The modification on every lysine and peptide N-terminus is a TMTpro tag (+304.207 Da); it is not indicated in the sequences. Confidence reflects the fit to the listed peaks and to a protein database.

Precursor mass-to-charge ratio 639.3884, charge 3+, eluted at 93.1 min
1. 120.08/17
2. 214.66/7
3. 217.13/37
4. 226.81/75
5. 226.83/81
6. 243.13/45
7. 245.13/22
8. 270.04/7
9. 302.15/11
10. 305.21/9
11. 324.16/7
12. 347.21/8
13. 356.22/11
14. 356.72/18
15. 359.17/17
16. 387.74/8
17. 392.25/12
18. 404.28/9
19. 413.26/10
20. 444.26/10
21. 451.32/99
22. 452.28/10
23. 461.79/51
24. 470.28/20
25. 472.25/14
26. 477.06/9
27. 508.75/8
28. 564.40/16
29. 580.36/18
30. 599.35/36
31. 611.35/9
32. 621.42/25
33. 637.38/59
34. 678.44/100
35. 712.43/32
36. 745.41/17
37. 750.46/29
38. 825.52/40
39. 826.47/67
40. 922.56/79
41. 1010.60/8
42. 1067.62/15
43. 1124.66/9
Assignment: FFINLAGVIGEK - secure, 99%
Modified residues: only the fixed ones
Cleavages seen: 10 of 11
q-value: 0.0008
From protein: ABC-type organic solvent resistance transport system substrate-bindin protein (Bd3803, Q6MGW6)
Protein's organism: Bdellovibrio bacteriovorus
Precursor neutral mass: 1915.143 Da
Order not fixed by the main ion series: L5-A6
Labelled peaks:
120.08 immonium F
305.21 intact tag
451.32 y1
452.28 b1
580.36 y2
599.35 b2
637.38 y3
712.43 b3
750.46 y4
826.47 b4
1010.60 b6
1067.62 b7

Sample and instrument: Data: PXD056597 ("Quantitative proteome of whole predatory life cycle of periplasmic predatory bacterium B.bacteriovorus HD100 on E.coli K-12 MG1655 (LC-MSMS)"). This sample is of Bdellovibrio bacteriovorus HD100 origin. Proteins were cut into peptides with trypsin. Spectra from Orbitrap Fusion Lumos.